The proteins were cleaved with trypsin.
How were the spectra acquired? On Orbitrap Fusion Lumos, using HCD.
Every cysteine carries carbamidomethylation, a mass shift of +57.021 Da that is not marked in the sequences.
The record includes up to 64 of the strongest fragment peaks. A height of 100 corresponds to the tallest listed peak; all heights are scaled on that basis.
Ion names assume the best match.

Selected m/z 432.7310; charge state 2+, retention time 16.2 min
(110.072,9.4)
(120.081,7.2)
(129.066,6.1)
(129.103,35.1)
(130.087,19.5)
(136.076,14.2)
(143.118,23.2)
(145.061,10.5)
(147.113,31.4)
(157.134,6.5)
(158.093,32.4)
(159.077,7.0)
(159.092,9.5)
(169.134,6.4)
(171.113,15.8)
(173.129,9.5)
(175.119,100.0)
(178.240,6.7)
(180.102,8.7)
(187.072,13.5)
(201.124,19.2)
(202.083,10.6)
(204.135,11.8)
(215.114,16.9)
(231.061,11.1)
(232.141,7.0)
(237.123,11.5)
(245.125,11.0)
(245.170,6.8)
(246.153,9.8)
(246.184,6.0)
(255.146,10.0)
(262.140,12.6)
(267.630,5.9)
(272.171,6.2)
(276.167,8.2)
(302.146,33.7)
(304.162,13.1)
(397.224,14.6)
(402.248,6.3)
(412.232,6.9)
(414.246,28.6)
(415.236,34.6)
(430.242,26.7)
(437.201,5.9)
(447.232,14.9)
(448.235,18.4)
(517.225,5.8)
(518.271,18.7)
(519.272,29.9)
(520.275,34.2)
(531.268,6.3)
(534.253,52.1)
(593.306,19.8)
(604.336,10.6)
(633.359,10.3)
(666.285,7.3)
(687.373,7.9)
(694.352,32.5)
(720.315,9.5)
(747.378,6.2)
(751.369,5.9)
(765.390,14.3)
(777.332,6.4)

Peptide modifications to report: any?
No, none to report.

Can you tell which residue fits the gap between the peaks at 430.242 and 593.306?
The spacing of 163.064 matches tyrosine (Y), whose residue mass is 163.063.

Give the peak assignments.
[(136.08, "imm Y"), (143.12, "a2"), (158.09, "y1-NH3"), (171.11, "b2"), (175.12, "y1"), (255.15, "y2-NH3"), (272.17, "y2"), (412.23, "y4-H2O"), (430.24, "y4"), (593.31, "y5"), (694.35, "y6"), (747.38, "y7-H2O"), (765.39, "y7")]

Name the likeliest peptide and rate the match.
VATYGTPR
Match confidence: confident
Other contenders: none found

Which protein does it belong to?
Glycine--tRNA ligase beta subunit (glyS, Q2RKV5), residues 44 to 51; number of other genes with the same peptide: 1.